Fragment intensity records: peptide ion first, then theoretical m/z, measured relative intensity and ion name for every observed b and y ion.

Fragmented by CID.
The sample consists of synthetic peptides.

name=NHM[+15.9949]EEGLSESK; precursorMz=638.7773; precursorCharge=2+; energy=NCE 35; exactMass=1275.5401
234.14 (238)(y2)  252.11 (381)(b2)  363.19 (48)(y3)  399.14 (95)(b3)  414.17 (48)(b7²⁺)  450.22 (238)(y4)  528.19 (95)(b4)  563.30 (95)(y5)  581.76 (619)(y10²⁺)  620.33 (905)(y6)
657.23 (95)(b5)  749.37 (190)(y7)  827.34 (190)(b7)  878.41 (381)(y8)  914.37 (95)(b8)  1025.45 (1000)(y9)  1043.41 (286)(b9)  1130.44 (95)(b10)

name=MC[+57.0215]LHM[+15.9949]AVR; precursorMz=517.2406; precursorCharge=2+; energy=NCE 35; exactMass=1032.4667
175.12 (190)(y1)  271.61 (20)(b4²⁺)  274.19 (120)(y2)  292.08 (510)(b2)  315.16 (140)(y5²⁺)  345.22 (220)(y3)  371.71 (410)(y6²⁺)  405.16 (230)(b3)  430.18 (80)(b7²⁺)  451.72 (530)(y7²⁺)
492.26 (510)(y4)  542.22 (260)(b4)  629.32 (920)(y5)  689.26 (120)(b5)  742.40 (1000)(y6)  760.29 (100)(b6)  859.36 (310)(b7)  902.43 (150)(y7)

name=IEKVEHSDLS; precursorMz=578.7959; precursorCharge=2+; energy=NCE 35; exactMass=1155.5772
219.13 (40)(y2)  243.13 (90)(b2)  371.23 (20)(b3)  421.19 (30)(y4)  457.73 (190)(y8²⁺)  469.73 (230)(b8²⁺)  470.30 (130)(b4)  522.25 (100)(y9²⁺)  526.27 (1000)(b9²⁺)  558.25 (150)(y5)
599.34 (60)(b5)  687.29 (60)(y6)  736.40 (140)(b6)  786.36 (110)(y7)  823.43 (40)(b7)  914.46 (170)(y8)  938.46 (130)(b8)  1043.50 (30)(y9)  1051.54 (20)(b9)

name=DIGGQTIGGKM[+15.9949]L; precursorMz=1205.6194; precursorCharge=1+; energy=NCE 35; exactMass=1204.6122
343.16 (10)(b4)  407.23 (50)(y3)  464.25 (100)(y4)  471.22 (40)(b5)  521.28 (540)(y5)  572.27 (130)(b6)  634.36 (200)(y6)  685.35 (340)(b7)  735.41 (260)(y7)  742.37 (110)(b8)
799.39 (160)(b9)  863.47 (40)(y8)  920.49 (150)(y9)  927.49 (460)(b10)  977.51 (550)(y10)  1074.52 (580)(b11)  1090.59 (1000)(y11)

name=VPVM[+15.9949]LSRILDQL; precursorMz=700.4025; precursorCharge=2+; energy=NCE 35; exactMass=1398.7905
260.16 (62)(y2)  296.20 (62)(b3)  375.19 (250)(y3)  443.23 (62)(b4)  456.77 (125)(b8²⁺)  488.27 (125)(y4)  513.31 (188)(b9²⁺)  556.32 (125)(b5)  570.83 (875)(b10²⁺)  601.36 (312)(y5)
602.34 (188)(y10²⁺)  634.86 (1000)(b11²⁺)  643.35 (188)(b6)  650.87 (812)(y11²⁺)  757.46 (125)(y6)  799.45 (250)(b7)  844.49 (375)(y7)  912.53 (438)(b8)  957.57 (375)(y8)  1025.62 (1000)(b9)
1104.61 (250)(y9)  1140.64 (500)(b10)  1203.68 (188)(y10)